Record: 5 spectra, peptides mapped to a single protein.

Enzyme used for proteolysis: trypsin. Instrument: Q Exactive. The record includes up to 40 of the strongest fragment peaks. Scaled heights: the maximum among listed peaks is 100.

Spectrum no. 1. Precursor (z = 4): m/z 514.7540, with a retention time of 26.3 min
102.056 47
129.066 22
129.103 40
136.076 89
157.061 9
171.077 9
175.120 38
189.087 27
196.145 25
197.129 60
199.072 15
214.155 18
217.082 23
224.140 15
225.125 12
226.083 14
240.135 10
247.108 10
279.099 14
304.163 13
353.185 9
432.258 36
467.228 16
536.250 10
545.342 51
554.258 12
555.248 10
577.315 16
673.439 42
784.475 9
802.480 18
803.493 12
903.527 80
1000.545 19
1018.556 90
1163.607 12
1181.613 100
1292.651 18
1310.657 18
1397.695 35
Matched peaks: 1181.613 y9; 1018.556 y8; 136.076 Y immonium; 903.527 y7; 545.342 y4; 102.056 E immonium; 673.439 y5; 175.120 y1; 432.258 y3; 1397.695 y11; 189.087 internal SE-CO; 217.082 internal SE; 1000.545 y8-H2O; 1310.657 y10; 1292.651 y10-H2O; 214.155 a2; 802.480 y6; 467.228 b4-H2O; 199.072 internal SE-H2O; 224.140 b2-H2O; 279.099 internal YD; 304.163 y2; 1163.607 y9-H2O; 225.125 b2-NH3; 554.258 b5-H2O; 555.248 b5-NH3; 784.475 y6-H2O; 353.185 b3-H2O
Peptide call: QIENSSSEYDTEKLKER (prob. 0.99)

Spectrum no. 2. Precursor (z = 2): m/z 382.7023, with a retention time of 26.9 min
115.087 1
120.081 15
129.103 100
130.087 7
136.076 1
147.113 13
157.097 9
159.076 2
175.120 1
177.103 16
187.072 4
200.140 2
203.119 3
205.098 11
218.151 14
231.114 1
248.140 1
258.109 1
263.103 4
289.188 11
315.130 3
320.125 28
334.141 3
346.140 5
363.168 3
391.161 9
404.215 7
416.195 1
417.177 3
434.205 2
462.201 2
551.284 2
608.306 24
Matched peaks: 129.103 a2; 320.125 internal GFD; 608.306 y6; 177.103 internal GF-CO; 120.081 F immonium; 218.151 y2; 147.113 y1; 289.188 y3; 205.098 internal GF; 157.097 b2; 391.161 internal GFDA; 130.087 y1-NH3; 404.215 y4; 263.103 internal FD; 187.072 internal DA; 334.141 internal FDA; 200.140 y2-H2O; 551.284 y5; 159.076 internal DA-CO; 258.109 internal DAA
Peptide call: GVGFDAAK (prob. 0.99)

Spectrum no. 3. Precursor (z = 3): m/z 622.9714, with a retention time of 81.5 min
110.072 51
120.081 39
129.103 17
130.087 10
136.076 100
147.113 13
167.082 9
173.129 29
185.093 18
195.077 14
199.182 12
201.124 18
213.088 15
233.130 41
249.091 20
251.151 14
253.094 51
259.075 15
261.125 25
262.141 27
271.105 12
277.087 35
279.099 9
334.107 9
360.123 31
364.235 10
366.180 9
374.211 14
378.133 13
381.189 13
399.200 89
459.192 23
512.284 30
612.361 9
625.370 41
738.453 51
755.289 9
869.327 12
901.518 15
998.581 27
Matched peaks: 136.076 Y immonium; 399.200 y3; 110.072 H immonium; 253.094 internal HD; 738.453 y6; 233.130 internal PY-CO; 625.370 y5; 277.087 b2; 360.123 b3-H2O; 512.284 y4; 173.129 internal TV-CO; 998.581 y8; 262.141 y2; 261.125 internal PY; 459.192 b4-H2O; 249.091 a2; 201.124 internal TV; 129.103 y1-H2O; 213.088 b2-CH4SO; 259.075 b2-H2O; 901.518 y7; 374.211 internal PYI; 251.151 internal IH; 381.189 y3-H2O; 378.133 b3; 147.113 y1; 869.327 b7; 130.087 y1-NH3; 364.235 internal LIH; 366.180 internal IHD; 279.099 internal YD; 755.289 b6
Peptide call: M(+15.99)ETVYDNPYILIHDK (prob. 0.99)

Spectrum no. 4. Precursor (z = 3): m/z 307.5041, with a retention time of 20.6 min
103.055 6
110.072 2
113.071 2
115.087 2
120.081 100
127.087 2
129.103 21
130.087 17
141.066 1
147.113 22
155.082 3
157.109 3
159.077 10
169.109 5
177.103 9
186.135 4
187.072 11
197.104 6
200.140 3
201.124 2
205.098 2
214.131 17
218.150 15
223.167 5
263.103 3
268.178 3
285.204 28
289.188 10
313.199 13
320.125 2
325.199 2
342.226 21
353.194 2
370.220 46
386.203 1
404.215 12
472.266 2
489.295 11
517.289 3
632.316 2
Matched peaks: 120.081 F immonium; 370.220 b4; 285.204 a3; 147.113 y1; 342.226 a4; 129.103 y1-H2O; 130.087 y1-NH3; 214.131 b2; 218.150 y2; 313.199 b3; 404.215 y4; 187.072 internal DA; 489.295 a5; 159.077 internal DA-CO; 289.188 y3; 177.103 b4-NH3++; 197.104 b2-NH3; 186.135 a2; 200.140 y2-H2O; 263.103 internal FD; 517.289 b5; 632.316 b6; 353.194 b4-NH3; 201.124 y2-NH3; 320.125 internal GFD; 205.098 internal GF; 386.203 y4-H2O
Peptide call: RGVGFDAAK (prob. 0.99)

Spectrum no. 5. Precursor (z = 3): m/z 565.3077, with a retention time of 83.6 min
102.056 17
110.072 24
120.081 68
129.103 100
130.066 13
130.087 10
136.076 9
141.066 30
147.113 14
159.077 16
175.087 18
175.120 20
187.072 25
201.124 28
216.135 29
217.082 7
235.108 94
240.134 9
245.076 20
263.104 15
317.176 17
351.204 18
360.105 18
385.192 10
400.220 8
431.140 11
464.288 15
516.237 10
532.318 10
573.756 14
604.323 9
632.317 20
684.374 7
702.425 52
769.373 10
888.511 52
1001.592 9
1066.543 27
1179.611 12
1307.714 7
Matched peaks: 129.103 y1-H2O; 120.081 F immonium; 1066.543 y9; 187.072 b2; 351.204 y3; 102.056 E immonium; 159.077 a2; 464.288 y4; 147.113 y1; 130.087 y1-NH3; 1307.714 y11
Peptide call: ADISKLTEDEKIGFK (prob. 0.99)

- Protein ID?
  Chaperonin GroEL (groEL, A0AA87TFM2, Treponema medium).

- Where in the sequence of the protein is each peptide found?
  METVYDNPYILIHDK (210-224), QIENSSSEYDTEKLKER (351-367), ADISKLTEDEKIGFK (428-442), RGVGFDAAK (474-482), GVGFDAAK (475-482).

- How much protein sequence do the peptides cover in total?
  56 of 544 residues; coverage 10%.